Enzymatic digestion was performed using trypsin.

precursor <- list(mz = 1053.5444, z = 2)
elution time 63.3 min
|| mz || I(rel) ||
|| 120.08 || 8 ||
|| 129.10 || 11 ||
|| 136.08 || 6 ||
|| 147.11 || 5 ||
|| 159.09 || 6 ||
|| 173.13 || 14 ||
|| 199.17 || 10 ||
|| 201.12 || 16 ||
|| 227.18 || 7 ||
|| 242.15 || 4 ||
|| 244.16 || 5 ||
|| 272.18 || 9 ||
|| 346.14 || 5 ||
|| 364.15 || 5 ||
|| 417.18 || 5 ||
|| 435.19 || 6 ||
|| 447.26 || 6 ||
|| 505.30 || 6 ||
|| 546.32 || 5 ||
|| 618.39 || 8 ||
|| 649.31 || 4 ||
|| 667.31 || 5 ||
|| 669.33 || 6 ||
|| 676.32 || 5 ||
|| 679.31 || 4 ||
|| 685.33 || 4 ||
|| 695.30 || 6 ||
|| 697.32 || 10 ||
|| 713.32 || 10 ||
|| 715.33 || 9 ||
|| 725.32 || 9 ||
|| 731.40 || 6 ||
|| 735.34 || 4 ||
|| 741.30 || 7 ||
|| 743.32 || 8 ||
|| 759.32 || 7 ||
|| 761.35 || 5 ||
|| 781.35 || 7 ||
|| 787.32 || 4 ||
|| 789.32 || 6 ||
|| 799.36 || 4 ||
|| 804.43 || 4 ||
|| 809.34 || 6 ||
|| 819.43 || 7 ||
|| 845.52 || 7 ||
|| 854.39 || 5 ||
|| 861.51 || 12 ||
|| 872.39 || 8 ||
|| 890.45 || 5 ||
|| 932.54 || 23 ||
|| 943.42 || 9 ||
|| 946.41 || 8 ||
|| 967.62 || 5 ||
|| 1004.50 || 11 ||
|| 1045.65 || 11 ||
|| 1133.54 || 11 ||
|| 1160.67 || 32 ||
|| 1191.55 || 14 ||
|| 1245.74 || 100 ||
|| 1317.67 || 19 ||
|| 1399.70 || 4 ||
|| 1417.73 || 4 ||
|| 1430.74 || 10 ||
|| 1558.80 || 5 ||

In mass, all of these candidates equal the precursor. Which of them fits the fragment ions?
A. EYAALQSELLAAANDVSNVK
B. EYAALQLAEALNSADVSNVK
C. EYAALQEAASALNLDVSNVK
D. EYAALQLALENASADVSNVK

D, sequence EYAALQLALENASADVSNVK. Totals of matched b and y ions: 8 for A, 10 for B, 8 for C and 13 for D.

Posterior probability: 99%
Fragment annotation: imm(Y) 136.08, y1 147.11, b3-H2O 346.14, b3 364.15, b4-H2O 417.18, b4 435.19, y4 447.26, y5 546.32, b6 676.32, y8 819.43, y9 890.45, y10 1004.50, y11 1133.54, y13 1317.67, y14 1430.74, y15 1558.80